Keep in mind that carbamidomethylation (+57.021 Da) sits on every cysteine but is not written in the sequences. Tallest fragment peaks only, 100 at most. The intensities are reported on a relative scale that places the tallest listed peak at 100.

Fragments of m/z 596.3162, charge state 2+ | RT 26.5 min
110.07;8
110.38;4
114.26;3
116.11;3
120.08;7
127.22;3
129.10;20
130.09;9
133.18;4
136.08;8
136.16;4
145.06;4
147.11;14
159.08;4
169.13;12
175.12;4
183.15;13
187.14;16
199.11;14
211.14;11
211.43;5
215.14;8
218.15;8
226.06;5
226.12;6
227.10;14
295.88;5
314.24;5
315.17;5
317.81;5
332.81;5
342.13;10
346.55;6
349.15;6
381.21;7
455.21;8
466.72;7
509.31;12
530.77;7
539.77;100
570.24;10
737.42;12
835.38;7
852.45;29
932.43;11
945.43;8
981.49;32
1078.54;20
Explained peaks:
mz,ion
147.11,y1 +K
218.15,y2 +A
381.21,y3 +Y
509.31,y4 +K
737.42,y6 +LD
852.45,y7 +D
981.49,y8 +E
1078.54,y9 +P
539.77,y9^2
211.14,b2 +LP
455.21,b4 +ED
129.10,y1-H2O
130.09,y1-NH3
530.77,y9-H2O^2
183.15,a2
199.11,int PE-CO
227.10,int PE
342.13,int PED
570.24,int PEDLD
136.08,immonium Y
Candidate: LPEDLDKYAK
Posterior probability: 99%
Other candidates: nothing close
Modifications: none
Theoretical neutral mass: 1190.6183 Da
Cleavages seen: 8 of 9
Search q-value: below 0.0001
From protein: YD repeat protein (Fjoh_0606, A5FMC0)
Location: 1986-1995
Measured neutral mass: 1190.618 Da
Order not shown by the fragments: L5-D6

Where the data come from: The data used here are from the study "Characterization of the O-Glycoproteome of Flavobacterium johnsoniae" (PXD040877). This one is from Flavobacterium johnsoniae UW101. The study characterises the O-glycoproteome of the gliding Bacteroidota bacterium Flavobacterium johnsoniae, identifying glycosylation sites and the major glycan structure. Cells were fractionated into membrane (cell envelope), soluble and culture fluid fractions. Each fraction was separated by SDS-PAGE into 12 bands and analysed. The sample: strain: UW101; extract: SDS-PAGE gel bands, trypsin digest. Enzyme: trypsin. The data come from Orbitrap Fusion Lumos.